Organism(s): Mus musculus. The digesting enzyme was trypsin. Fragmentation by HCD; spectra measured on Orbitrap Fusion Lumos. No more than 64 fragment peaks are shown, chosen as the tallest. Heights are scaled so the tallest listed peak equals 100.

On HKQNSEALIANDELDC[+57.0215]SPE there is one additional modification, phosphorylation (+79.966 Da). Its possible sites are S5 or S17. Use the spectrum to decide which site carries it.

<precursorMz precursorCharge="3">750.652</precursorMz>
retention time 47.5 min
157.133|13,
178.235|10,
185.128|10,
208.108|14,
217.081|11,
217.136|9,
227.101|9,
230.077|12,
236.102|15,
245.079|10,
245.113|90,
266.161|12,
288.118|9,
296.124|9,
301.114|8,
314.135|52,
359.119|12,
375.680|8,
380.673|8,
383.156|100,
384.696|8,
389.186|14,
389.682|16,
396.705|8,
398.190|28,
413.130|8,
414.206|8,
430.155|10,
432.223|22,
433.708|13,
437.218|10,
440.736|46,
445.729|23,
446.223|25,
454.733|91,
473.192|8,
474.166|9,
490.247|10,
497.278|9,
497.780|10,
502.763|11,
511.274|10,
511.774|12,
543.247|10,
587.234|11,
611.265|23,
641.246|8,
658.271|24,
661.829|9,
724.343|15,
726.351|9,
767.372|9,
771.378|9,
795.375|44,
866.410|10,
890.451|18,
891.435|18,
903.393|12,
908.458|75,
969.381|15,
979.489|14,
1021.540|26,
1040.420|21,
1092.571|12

b8²⁺ at 454.733, b7 at 795.375 and b8 at 908.458 can be explained by S17 but not by S5. The modification resides on S17; written in full, HKQNSEALIANDELDC[+57.0215]S[+79.9663]PE.

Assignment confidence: 99%
Interpreted peaks: y2 (245.113); b2 (266.161); b6 (724.343); b7 (795.375); b7²⁺ (398.190); b8 (908.458); b8²⁺ (454.733); b9 (1021.540); b9²⁺ (511.274); b10 (1092.571); y2-H2O (227.101); y3-H3PO4 (314.135); y4-H3PO4 (474.166); b4-H2O (490.247); b7-H2O²⁺ (389.186); b8-H2O (890.451); b8-NH3 (891.435); b8-H2O²⁺ (445.729); b8-NH3²⁺ (446.223); b9-NH3²⁺ (502.763); internal AL-CO (157.133); internal AL (185.128); internal SE (217.081); internal ND (230.077); internal DE (245.079); internal SEA (288.118); internal AND (301.114); internal NDE (359.119); internal ANDE (430.155); b9²⁺ isotope (511.774)